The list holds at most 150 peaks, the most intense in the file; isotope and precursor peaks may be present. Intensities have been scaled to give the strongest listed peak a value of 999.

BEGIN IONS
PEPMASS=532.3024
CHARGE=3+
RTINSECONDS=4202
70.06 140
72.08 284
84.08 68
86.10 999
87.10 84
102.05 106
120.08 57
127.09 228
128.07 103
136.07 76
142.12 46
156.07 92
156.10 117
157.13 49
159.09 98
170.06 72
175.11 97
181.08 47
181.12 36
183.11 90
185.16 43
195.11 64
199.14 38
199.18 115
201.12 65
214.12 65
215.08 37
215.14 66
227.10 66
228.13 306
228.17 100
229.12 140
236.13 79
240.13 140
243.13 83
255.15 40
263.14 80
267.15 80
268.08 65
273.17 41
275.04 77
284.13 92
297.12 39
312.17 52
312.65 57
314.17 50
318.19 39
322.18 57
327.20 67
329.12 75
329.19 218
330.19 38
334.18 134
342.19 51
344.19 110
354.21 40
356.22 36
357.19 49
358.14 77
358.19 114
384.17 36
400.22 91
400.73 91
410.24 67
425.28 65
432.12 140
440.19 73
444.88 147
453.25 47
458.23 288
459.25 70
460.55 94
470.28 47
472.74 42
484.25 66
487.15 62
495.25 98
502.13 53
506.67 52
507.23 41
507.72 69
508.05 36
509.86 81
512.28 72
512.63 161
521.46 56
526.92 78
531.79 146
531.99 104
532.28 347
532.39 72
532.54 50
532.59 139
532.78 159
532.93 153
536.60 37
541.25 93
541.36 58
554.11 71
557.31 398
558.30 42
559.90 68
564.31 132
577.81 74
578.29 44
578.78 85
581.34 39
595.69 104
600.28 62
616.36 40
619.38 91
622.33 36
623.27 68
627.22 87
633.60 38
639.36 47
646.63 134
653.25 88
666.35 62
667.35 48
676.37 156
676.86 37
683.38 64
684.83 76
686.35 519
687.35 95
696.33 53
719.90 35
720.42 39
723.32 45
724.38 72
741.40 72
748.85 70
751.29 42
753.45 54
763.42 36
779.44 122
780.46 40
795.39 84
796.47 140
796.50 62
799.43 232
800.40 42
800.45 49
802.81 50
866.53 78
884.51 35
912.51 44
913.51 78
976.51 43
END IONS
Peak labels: -
Likeliest peptide: unassigned

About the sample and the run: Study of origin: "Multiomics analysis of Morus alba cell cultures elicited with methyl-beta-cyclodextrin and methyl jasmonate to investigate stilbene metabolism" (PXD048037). Sample species: Morus alba. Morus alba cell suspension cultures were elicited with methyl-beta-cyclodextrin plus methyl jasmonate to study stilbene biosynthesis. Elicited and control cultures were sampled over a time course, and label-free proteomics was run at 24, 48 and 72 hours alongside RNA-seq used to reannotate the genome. Sample conditions: material: suspension culture cells; extract: total protein, phenol extraction, tryptic digest. The proteins were cleaved with trypsin. Which instrument and fragmentation? 6550 iFunnel Q-TOF LC/MS and CID.